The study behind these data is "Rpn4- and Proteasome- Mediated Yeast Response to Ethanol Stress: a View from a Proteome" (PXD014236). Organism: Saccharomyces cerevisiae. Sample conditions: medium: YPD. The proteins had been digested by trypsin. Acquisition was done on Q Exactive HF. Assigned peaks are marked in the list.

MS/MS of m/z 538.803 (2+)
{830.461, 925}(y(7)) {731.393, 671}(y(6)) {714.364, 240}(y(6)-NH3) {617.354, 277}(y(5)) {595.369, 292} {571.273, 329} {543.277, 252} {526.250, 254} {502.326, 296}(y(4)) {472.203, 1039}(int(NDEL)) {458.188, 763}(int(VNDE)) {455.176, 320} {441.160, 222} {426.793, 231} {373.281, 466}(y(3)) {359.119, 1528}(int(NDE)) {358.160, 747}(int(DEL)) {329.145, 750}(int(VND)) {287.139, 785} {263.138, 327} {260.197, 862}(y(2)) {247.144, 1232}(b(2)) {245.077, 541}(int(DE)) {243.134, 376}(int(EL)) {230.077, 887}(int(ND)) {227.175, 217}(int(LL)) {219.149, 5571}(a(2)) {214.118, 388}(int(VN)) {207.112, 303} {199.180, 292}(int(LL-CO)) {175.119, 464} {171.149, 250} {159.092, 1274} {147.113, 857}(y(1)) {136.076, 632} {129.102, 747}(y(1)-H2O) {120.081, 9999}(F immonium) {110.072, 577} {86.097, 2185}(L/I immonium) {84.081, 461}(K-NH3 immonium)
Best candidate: FVVNDELLK
Estimated probability: 99%
Mods: none
Molecular formula: C50H81N11O15
Intensity explained: 83%
Bonds covered: 7 of 8
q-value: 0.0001
Protein: eIF-2-alpha kinase activator GCN1 (GCN1, P33892)
Location: 1098-1106
Taxon: Saccharomyces cerevisiae
Precursor neutral mass: 1075.591 Da